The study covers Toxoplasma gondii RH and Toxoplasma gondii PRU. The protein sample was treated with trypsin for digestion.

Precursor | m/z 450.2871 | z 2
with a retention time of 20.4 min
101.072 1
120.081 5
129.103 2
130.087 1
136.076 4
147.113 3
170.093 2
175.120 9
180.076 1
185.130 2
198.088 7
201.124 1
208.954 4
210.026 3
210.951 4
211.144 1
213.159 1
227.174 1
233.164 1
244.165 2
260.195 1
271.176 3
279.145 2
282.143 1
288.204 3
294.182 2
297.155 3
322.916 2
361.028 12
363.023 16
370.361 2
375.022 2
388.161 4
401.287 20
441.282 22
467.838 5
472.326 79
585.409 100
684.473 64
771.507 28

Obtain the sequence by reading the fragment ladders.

The precursor at m/z 450.2871, charge 2+, has a neutral mass of 898.560 Da.

y ions, from the C-terminus, starting at water plus a proton (19.018):
y1 175.120: +156.102 = R
y2 288.204: +113.084 = L/I
y3 401.287: +113.083 = L/I
y4 472.326: +71.039 = A
y5 585.409: +113.083 = L/I
y6 684.473: +99.064 = V
y7 771.507: +87.034 = S
MH+ - last y ion: 128.06 = Q

The spectrum matches QSVLALLR, whose calculated mass is 898.560 Da. The masses do not tell L from I, so that choice is not read from the ladders.

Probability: 99%
Peaks accounted for: 101.072 a1; 175.120 y1; 185.130 internal LA; 198.088 b2-H2O; 213.159 internal VL; 227.174 internal LL; 271.176 y2-NH3; 288.204 y2; 297.155 b3-H2O; 401.287 y3; 441.282 p-H2O++; 472.326 y4; 585.409 y5; 684.473 y6; 771.507 y7